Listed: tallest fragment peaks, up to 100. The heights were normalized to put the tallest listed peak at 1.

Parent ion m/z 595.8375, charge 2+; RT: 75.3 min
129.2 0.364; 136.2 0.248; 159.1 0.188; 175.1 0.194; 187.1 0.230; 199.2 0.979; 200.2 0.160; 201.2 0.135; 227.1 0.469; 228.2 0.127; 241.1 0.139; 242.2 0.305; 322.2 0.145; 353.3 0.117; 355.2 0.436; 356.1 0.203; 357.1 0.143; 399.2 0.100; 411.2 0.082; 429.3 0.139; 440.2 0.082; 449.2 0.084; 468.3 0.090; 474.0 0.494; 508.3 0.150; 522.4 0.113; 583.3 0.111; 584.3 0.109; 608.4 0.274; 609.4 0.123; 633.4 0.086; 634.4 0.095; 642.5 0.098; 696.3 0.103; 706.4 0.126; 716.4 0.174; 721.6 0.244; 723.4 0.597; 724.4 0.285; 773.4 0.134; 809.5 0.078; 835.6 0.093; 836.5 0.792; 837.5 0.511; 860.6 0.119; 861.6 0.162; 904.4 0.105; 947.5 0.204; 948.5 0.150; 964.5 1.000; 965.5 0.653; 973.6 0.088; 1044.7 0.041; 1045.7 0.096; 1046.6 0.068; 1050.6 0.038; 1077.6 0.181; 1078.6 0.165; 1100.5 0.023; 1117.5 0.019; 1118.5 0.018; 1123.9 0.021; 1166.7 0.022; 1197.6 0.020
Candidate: ILQLQSWFR (0.99)
Mods: none
Elemental formula: C57H87N15O13
Precursor mass error: -0.3 ppm
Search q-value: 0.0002
Protein's organism: Mus musculus
Order taken from the database: Q5-S6
Ions assigned:
  159.1 immonium W
  175.1 y1
  199.2 a2
  227.1 b2
  322.2 y2
  355.2 b3
  468.3 b4
  508.3 y3
  723.4 y5
  724.4 y5 13C
  836.5 y6
  837.5 y6 13C
  947.5 y7-NH3
  948.5 y7-NH3 13C
  964.5 y7
  965.5 y7 13C
  1077.6 y8

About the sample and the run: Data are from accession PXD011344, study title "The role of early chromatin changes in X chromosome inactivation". Organism: Mus musculus. Experimental condition: strain: TX1072 female embryonic stem cell line or derived clone; material: embryonic stem cell nuclear extract; extract: anti-FLAG immunoprecipitation, on-bead digest. Digestion protease: trypsin. Which instrument and fragmentation? Orbitrap Fusion and HCD. The fragment scans are low resolution (about ±0.5 m/z).